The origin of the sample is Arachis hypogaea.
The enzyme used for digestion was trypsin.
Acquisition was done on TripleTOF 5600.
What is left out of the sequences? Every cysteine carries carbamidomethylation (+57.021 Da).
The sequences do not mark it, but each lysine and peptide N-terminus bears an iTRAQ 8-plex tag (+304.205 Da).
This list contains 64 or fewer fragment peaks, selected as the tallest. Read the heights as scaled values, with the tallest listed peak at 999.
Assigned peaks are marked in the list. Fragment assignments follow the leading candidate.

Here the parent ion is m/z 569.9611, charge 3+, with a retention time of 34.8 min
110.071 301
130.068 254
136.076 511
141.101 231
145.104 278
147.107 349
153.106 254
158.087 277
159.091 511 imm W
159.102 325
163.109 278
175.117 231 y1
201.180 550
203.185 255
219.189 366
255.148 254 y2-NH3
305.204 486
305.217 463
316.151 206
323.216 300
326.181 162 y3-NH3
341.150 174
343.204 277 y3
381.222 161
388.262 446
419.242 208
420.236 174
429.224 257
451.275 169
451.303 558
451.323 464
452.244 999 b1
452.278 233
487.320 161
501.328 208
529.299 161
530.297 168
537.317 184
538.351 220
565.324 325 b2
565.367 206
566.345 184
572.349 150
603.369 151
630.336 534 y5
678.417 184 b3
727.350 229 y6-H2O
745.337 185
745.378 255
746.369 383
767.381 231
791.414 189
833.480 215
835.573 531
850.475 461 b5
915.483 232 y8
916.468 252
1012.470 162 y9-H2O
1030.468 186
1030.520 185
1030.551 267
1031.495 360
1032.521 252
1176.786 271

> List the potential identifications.
M[Oxidation]LIDGIDTWAPR
Est. probability: 0.99

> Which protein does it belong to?
arginine--tRNA ligase (Ahy_B07g087421, A0A444YC37), residues 171 to 182.